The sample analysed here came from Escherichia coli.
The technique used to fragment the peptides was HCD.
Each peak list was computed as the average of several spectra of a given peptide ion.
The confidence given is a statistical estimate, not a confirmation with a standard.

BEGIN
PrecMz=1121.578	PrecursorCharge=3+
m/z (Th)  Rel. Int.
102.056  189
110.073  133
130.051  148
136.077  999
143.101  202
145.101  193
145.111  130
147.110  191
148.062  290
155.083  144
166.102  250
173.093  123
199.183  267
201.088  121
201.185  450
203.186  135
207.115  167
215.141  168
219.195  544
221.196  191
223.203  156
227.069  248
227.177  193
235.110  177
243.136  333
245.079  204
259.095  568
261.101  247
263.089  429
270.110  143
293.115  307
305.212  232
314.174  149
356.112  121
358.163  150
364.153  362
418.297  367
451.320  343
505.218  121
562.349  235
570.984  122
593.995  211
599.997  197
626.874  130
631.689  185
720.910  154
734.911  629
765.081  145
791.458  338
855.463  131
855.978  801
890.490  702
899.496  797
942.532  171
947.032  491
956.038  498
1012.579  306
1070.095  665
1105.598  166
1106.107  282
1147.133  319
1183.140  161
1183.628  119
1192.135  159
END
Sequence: (itraq8)-IK(itraq8)ASDESELESLLDATAYEALLEDE
Chance of being right: 0.99
PTMs: an iTRAQ 8-plex tag on the N-terminus and an iTRAQ 8-plex tag on K2 | Intensity explained: 67% | Taxon: Escherichia coli | Order not fixed by the main ion series: K2-D5, S7-E8, A15-L21, L22-E23
Interpreted peaks: 136.077 Imm-Y, 855.978 b10++, 899.496 b11++, 890.490 b11-H2O++, 1070.095 b14++, 734.911 b8++, 956.038 b12++, 947.032 b12-H2O++, 263.089 y2, 418.297 b1, 364.153 internal AYE, 791.458 b9++, 243.136 internal EL, 1147.133 b16-H2O++, 293.115 internal YE, 1012.579 b13++, 148.062 y1, 199.183 internal LL-CO, 562.349 b5++, 305.212 cleaved tag, 245.079 y2-H2O, 227.177 internal LL, 145.101 internal AT-CO, 102.056 Imm-E, 235.110 internal AY, 215.141 internal EL-CO, 207.115 internal AY-CO, 1183.140 b17-NH3++, 358.163 internal LED, 314.174 internal EAL, 130.051 y1-H2O, 155.083 internal AT-H2O, 626.874 b6++, 173.093 internal AT, 201.088 internal EA, 505.218 y4, 1183.628 b17-NH3++ isotope